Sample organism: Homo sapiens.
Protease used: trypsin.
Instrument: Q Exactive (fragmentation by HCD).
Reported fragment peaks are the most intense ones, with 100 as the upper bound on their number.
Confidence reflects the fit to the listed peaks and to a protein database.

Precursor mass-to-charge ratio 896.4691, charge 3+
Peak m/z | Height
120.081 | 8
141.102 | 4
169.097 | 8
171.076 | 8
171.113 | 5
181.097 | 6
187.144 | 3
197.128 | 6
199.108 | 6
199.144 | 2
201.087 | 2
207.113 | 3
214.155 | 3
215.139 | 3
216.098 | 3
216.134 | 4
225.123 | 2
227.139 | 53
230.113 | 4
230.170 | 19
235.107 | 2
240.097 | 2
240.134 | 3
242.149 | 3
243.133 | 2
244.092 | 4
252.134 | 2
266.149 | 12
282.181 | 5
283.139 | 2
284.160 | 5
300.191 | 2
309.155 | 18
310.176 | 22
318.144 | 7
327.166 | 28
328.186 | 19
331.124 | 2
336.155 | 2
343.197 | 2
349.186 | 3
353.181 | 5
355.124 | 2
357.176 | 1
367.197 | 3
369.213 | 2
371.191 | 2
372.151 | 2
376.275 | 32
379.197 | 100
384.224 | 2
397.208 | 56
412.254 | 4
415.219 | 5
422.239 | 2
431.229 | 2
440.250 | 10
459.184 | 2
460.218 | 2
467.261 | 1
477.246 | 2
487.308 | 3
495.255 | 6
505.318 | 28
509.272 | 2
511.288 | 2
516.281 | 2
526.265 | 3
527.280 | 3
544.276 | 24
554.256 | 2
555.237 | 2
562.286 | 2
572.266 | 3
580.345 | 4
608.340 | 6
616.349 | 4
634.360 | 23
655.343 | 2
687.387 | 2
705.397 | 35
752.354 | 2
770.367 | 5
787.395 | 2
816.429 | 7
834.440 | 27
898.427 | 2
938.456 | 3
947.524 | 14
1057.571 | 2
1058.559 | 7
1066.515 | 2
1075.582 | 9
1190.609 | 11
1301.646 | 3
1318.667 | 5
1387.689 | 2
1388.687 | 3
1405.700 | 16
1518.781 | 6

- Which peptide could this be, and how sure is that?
  (+42.01)-ALTSFLPAPTQLSQDQLEAEEK(+229.16) 99%

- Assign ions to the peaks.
  376.28	y1
505.32	y2
634.36	y3
705.40	y4
834.44	y5
947.52	y6
1075.58	y7
1190.61	y8
1318.67	y9
1405.70	y10
1518.78	y11
227.14	b2
328.19	b3
415.22	b4
562.29	b5
487.31	y2-H2O
616.35	y3-H2O
687.39	y4-H2O
816.43	y5-H2O
1057.57	y7-H2O
1058.56	y7-NH3
1301.65	y9-NH3
1387.69	y10-H2O
310.18	b3-H2O
397.21	b4-H2O
544.28	b5-H2O
199.14	a2
300.19	a3
141.10	internal PA-CO
169.10	internal PA
171.11	internal PT-CO
181.10	internal PT-H2O
187.14	internal LT-CO
197.13	internal LT-H2O
199.11	internal PT
201.09	internal EA
207.11	internal SF-CO
214.16	internal QL-CO
215.14	internal LT
216.10	internal SQ
225.12	internal LE-H2O
230.11	internal TQ
235.11	internal SF
242.15	internal QL
243.13	internal LE
244.09	internal QD
266.15	internal PAP
282.18	internal LPA
309.16	internal PTQ-H2O
318.14	internal TSF-H2O
327.17	internal PTQ
331.12	internal SQD
336.16	internal TSF
343.20	internal TQL
353.18	internal QLE-H2O
357.18	internal DQL
367.20	internal PAPT
371.19	internal QLE
372.15	internal QDQ
440.25	internal PTQL
459.18	internal SQDQ
495.26	internal PAPTQ
527.28	internal PTQLS
608.34	internal PAPTQL
655.34	internal PTQLSQ
120.08	F immonium
230.17	whole tag
1388.69	y10-H2O 13C

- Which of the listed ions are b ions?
  b2, b3, b4 and b5.

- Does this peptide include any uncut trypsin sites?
  It has none.

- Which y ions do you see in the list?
  y1, y2, y3, y4, y5, y6, y7, y8, y9, y10 and y11.